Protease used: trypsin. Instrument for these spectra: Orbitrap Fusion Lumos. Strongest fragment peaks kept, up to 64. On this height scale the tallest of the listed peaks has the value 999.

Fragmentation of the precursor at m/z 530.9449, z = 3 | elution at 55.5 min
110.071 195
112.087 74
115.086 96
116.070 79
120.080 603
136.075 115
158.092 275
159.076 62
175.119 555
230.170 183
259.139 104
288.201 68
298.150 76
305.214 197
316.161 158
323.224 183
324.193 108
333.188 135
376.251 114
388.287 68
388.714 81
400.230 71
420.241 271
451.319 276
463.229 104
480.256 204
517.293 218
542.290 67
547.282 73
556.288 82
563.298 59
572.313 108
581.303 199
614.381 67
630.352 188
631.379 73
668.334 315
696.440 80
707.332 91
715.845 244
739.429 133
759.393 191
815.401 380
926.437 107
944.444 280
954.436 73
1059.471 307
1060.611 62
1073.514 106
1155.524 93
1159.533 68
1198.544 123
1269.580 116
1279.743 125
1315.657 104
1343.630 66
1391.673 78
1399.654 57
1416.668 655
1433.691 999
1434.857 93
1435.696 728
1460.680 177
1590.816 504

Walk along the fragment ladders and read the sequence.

The precursor sits at m/z 530.9449 with charge 3+, so the neutral mass is 1589.813 Da.

y ions, from the C-terminus, starting at water plus a proton (19.018):
y1 175.119: +156.101 = R
y3 333.188: +158.069 = a gap that fits A + S, or G + T (order open)
y4 480.256: +147.068 = F
y5 581.303: +101.047 = T
y6 668.334: +87.031 = S
y7 815.401: +147.067 = F
y8 944.444: +129.043 = E
y9 1059.471: +115.027 = D
Taking the last y ion from MH+ leaves 531.35 = a gap that fits A + R, or L/I + N, or Q + V, after taking off the terminal +304.21 (order open)

b series, N-terminal end first, starting from the mass of a proton (1.007):
b1 376.251: +375.244 = A with the terminal +304.21
b? 1315.657: +939.406 = a gap, not read here
From: last b ion; to: whole peptide (MH+ - H2O); difference: 257.15 = a gap that fits R + T (order open)

From b 376.251, y 1059.471 and the neutral mass: 156.11 = R
From b 1315.657, y 333.188 and the neutral mass: 57.02 = G
From b 1315.657, y 175.119 and the neutral mass: 101.05 = T

The match is the peptide [TMTpro]-ARDEFSTFGTR. Its calculated mass is 1589.812 Da.

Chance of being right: 0.99
Assignments: imm(F) 120.08; y1 175.12; p 1590.82; y7 815.40; y6 668.33; y9 1059.47; y8 944.44; y1-NH3 158.09; y4 480.26; y5 581.30; tag ion 305.21; b4-NH3 759.39; b3-NH3 630.35; y3-NH3 316.16; y3 333.19; y10-NH3 1198.54; b1 376.25; b3++ 324.19; y8-H2O 926.44; y4-NH3 463.23; y2-NH3 259.14; b9 1315.66; b7++ 556.29; b4++ 388.71; imm(R-NH3) 112.09; b7-H2O++ 547.28; int GT 159.08; y5-H2O 563.30